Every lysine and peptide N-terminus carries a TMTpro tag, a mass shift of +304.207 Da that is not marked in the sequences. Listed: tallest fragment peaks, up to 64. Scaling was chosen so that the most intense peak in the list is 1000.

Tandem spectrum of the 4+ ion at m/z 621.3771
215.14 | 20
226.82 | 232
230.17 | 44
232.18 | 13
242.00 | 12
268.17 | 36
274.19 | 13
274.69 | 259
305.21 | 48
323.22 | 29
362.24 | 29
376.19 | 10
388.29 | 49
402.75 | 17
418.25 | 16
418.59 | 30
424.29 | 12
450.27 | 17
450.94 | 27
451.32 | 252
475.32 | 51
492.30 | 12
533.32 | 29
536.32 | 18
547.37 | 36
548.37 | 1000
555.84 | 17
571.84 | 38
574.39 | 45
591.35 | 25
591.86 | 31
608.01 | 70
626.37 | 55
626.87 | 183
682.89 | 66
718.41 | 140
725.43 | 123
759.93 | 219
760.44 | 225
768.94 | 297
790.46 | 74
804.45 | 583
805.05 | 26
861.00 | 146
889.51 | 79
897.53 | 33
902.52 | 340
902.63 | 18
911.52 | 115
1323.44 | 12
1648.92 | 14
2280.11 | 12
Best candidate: GIVTFSRPTTATAITIPK
Chance of being right: 99%
Other contenders: n/a
PTMs: only the fixed ones
Monoisotopic mass: 2481.4816 Da
Precursor mass error: -0.9 ppm
Explained intensity: 73%
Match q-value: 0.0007
From protein: Uncharacterized protein (Bd3026, Q6MIW9)
Protein's organism: Bdellovibrio bacteriovorus
Residues the ladder does not order: T4-R7, P8-T10
Fragment ions: 215.14 -> int. IT, 274.69 -> y2(2+), 305.21 -> intact tag, 362.24 -> b1, 451.32 -> y1, 475.32 -> b2, 533.32 -> b7(2+), 548.37 -> y2, 574.39 -> b3, 682.89 -> b10(2+), 718.41 -> b11(2+), 759.93 -> b12-18(2+), 760.44 -> b12-18(2+) 13C, 768.94 -> b12(2+), 804.45 -> b13(2+), 861.00 -> b14(2+), 902.52 -> b15-18(2+), 911.52 -> b15(2+)

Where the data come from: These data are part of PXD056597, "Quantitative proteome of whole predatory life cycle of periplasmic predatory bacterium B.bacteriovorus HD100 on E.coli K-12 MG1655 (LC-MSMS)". Organism: Bdellovibrio bacteriovorus HD100. The sample: strain: HD100 and K-12 MG1655; material: cell pellet; genotype: wild type; medium: Ca/HEPES buffer. The digest was prepared with trypsin. The spectra were recorded on Orbitrap Fusion Lumos.